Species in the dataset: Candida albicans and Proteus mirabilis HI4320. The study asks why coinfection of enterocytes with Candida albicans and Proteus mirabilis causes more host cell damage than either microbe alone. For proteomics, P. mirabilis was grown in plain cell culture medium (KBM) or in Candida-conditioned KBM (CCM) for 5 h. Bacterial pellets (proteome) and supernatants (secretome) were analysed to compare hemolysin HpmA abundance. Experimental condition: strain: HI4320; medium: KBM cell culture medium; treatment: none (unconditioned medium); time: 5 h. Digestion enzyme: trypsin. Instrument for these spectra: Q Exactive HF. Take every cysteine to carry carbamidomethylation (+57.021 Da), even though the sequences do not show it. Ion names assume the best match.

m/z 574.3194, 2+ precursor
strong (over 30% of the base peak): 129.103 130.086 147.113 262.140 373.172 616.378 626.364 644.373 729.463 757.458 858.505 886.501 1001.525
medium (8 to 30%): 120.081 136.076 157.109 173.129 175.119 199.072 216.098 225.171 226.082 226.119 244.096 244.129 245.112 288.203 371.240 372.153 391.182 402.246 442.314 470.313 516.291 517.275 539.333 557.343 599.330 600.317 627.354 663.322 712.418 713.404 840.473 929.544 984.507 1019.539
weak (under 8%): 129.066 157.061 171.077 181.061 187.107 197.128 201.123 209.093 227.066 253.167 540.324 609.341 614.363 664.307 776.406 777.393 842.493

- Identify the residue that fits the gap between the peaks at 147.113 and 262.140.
  Delta = 115.027; match: aspartate (D) (residue mass 115.027).

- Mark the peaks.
  y1 +K 147.113 | y2 +D 262.140 | y3 +E 391.182 | y7 777.393 | b3 +RLT 371.240 | b4 +V 470.313 | b5 +S 557.343 | b6 +S 644.373 | b7 +I 757.458 | b8 +E 886.501 | b9 +D 1001.525 | y1-H2O 129.103 | y1-NH3 130.086 | y2-H2O 244.129 | y2-NH3 245.112 | y3-H2O 373.172 | b2-NH3 253.167 | b5-H2O 539.333 | b6-H2O 626.364 | b6-NH3 627.354 | b9-NH3 984.507 | a4 442.314 | a6 616.378 | a7 729.463 | a8 858.505 | internal TV-CO 173.129 | internal VS 187.107 | internal TV 201.123

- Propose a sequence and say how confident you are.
  1. RLTVSSIEDK 99%

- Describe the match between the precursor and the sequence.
  Referenced to the computed m/z of 574.3195, the error is -0.2 ppm.

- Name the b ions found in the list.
  b3, b4, b5, b6, b7, b8 and b9.

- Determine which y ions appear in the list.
  y1, y2, y3 and y7.